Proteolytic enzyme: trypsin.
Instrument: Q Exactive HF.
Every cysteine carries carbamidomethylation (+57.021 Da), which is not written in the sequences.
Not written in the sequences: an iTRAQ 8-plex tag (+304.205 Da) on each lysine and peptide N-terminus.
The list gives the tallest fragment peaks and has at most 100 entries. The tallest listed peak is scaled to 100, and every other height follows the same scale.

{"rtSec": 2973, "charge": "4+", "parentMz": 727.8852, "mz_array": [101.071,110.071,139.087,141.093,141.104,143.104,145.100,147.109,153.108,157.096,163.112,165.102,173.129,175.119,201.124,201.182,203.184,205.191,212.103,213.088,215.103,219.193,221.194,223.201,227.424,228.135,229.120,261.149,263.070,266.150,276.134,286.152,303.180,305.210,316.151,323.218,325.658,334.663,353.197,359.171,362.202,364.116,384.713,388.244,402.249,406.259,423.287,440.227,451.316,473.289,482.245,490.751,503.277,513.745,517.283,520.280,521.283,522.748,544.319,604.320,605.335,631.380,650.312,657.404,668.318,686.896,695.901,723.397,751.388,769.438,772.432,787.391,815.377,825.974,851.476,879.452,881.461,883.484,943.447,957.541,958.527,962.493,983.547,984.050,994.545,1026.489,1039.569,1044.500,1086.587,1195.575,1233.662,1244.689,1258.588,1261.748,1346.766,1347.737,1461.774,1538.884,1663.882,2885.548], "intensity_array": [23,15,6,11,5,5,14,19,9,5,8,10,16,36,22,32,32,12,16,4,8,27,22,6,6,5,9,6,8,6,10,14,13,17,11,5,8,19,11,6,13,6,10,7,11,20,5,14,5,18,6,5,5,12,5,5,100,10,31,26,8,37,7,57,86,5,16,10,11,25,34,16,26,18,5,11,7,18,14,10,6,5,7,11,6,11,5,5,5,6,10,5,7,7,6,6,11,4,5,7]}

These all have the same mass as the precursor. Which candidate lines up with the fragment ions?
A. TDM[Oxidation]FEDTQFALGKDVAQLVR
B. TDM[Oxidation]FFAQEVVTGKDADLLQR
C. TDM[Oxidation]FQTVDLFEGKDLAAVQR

Option C.

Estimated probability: 99%
Marked peaks:
101.071 → immonium Q
173.129 → internal TV-CO
175.119 → y1+
201.124 → internal TV
215.103 → internal VD
228.135 → internal VQ
229.120 → internal DL
263.070 → internal DM[Oxidation]
276.134 → internal FQ
286.152 → y2-NH3+
303.180 → y2+
305.210 → cleaved tag
316.151 → internal TVD
402.249 → y3+
406.259 → b1+
473.289 → y4+
503.277 → b2-H2O+
521.283 → b2+
544.319 → y5+
604.320 → b3-CH4SO+
631.380 → y9++
650.312 → b3-H2O+
657.404 → y6+
668.318 → b3+
686.896 → y10-H2O++
695.901 → y10++
723.397 → p-H2O++++
751.388 → b4-CH4SO+
769.438 → y11++
772.432 → y7+
787.391 → a4+
815.377 → b4+
825.974 → y12++
879.452 → b5-CH4SO+
883.484 → y13++
943.447 → b5+
983.547 → y15++
984.050 → y15++ M+1
1026.489 → b6-H2O+
1044.500 → b6+
1258.588 → b8+
1261.748 → y9+